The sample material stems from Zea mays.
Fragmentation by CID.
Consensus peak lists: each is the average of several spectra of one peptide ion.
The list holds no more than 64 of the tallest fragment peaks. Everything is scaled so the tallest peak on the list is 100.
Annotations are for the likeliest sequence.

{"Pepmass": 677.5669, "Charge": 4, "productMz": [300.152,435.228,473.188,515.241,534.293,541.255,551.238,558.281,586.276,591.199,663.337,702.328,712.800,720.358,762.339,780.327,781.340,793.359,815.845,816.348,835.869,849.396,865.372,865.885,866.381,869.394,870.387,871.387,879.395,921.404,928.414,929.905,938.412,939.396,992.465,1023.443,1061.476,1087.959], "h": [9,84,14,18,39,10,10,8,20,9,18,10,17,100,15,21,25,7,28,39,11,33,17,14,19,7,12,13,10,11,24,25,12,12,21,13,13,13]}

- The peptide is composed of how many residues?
  Length: 24 residues.

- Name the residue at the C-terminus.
  R = arginine.

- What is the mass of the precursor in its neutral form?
  2706.238 Da, i.e. (m/z − 1.00728) × 4.

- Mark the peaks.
  - y3, 435.228
- y4, 534.293
- y5, 663.337
- y6, 720.358
- y7, 849.396
- y18(2+), 1061.476
- y23(3+), 865.372
- b5, 515.241
- b6, 586.276
- b9, 869.394
- b13(2+), 712.800
- b14(2+), 762.339
- b15(2+), 835.869
- b16(2+), 879.395
- b17(2+), 929.905
- y6-H2O, 702.328
- y19-H2O(2+), 1087.959
- b16-H2O(2+), 870.387
- b17-NH3(2+), 921.404
- a6, 558.281

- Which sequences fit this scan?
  {"ITGDQAPGETWHMVFSTEGEVPYR": "99%"}

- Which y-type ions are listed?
  y3, y4, y5, y6, y7, y18 and y23.

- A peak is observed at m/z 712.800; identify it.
  The peak at m/z 712.800 belongs to b13(2+), i.e. the first 13 residues (ITGDQAPGETWHM), charge 2+.

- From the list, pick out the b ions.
  b5, b6, b9, b13, b14, b15, b16 and b17.

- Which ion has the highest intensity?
  Peak m/z 720.358 -> y6: the last 6 residues (GEVPYR), charge 1+.